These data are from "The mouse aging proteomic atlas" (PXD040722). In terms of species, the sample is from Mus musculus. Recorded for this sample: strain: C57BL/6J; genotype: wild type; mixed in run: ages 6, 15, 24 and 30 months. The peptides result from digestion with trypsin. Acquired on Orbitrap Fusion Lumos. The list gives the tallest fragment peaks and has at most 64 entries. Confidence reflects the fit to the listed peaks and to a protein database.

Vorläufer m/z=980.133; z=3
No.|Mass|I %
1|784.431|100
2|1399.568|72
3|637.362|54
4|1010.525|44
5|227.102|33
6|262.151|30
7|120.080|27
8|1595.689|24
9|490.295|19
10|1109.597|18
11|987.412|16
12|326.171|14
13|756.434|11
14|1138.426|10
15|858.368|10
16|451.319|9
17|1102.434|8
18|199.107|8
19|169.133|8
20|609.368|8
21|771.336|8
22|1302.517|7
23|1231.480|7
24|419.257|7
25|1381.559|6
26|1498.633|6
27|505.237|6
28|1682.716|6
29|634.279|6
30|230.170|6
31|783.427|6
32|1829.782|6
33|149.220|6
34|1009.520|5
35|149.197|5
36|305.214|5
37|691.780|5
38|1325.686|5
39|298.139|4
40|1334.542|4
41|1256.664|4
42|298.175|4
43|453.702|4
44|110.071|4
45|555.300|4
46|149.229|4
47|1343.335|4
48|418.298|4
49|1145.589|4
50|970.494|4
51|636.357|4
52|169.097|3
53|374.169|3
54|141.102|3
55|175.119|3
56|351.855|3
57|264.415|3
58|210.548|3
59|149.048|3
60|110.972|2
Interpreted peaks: 175.119 is y(1)+, 262.151 is y(2)+, 505.237 is y(4)+, 634.279 is y(5)+, 771.336 is y(6)+, 858.368 is y(7)+, 987.412 is y(8)+, 1102.434 is y(9)+, 1231.480 is y(10)+, 1302.517 is y(11)+, 1399.568 is y(12)+, 1498.633 is y(13)+, 1595.689 is y(14)+, 1682.716 is y(15)+, 1829.782 is y(16)+, 419.257 is b(1)+, 490.295 is b(2)+, 637.362 is b(3)+, 784.431 is b(4)+, 1010.525 is b(6)+, 1109.597 is b(7)+, 1256.664 is b(8)+, 1381.559 is y(12)-H2O+, 691.780 is y(12)-NH3++, 1325.686 is b(9)-H2O+, 609.368 is a(3)+, 756.434 is a(4)+, 141.102 is int. PA-CO, 169.097 is int. PA, 199.107 is int. PE-CO, 227.102 is int. PE, 298.139 is int. PAE, 326.171 is int. PEV, 374.169 is int. FPE, 110.071 is Imm-H, 120.080 is Imm-F, 305.214 is cleaved tag
Leading candidate: (+304.21)-NAFFPEVFSPVPAEDESHEQDSR
Match probability: 99%
Also possible: n/a
Monoisotopic mass: 2937.3742 Da
Matched intensity: 85%
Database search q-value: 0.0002
Organism: Mus musculus
Order not fixed by the main ion series: P5-E6, Q20-D21